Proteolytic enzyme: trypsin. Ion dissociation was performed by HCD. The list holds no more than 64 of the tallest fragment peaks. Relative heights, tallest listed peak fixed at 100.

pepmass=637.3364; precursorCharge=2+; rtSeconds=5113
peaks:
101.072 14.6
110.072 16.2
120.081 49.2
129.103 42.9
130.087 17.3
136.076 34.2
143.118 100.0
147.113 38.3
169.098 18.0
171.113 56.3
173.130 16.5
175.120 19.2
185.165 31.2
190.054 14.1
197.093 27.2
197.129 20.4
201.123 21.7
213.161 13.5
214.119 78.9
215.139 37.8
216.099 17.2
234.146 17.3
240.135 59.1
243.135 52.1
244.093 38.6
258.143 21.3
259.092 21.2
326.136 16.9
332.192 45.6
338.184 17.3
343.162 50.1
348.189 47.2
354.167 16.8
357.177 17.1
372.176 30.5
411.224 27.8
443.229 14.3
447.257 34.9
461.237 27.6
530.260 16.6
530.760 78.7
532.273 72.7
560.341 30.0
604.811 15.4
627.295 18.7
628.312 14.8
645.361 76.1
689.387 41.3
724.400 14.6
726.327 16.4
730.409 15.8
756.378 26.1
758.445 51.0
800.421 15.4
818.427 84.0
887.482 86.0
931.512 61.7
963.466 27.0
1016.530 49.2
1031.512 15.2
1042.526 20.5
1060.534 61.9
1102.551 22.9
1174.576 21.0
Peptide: VNELEELVNSK
Confidence: high
Other candidates: n/a
Elemental formula: C54H92N14O21 | Precursor mass error: +1.6 ppm | Share of listed intensity explained: 30% | Bonds covered: 9 of 10 | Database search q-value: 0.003 | Observed mass: 1272.658 Da | Order not fixed by the main ion series: V1-N2
Fragment matches: y1-H2O (129.103) | y1-NH3 (130.087) | y1 (147.113) | b2-NH3 (197.093) | b2 (214.119) | y2 (234.146) | b3-NH3 (326.136) | b3 (343.162) | y3 (348.189) | ELE-H2O internal (354.167) | NEL internal (357.177) | ELE internal (372.176) | y4 (447.257) | y5 (560.341) | y6 (689.387) | y7-H2O (800.421) | y7 (818.427) | y8 (931.512)